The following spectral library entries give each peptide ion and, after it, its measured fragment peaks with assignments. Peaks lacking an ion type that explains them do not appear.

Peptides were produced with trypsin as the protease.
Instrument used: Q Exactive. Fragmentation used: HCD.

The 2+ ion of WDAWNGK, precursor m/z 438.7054
• 84.082  215 K-NH3 immonium
• 129.103  378 y1-H2O
• 147.114  139 y1
• 159.093  1000 W immonium
• 204.135  124 y2
• 318.179  289 y3
• 430.193  264 prec-NH3++
• 504.255  106 y4
• 575.297  298 y5
• 690.325  348 y6
Conf.: 0.99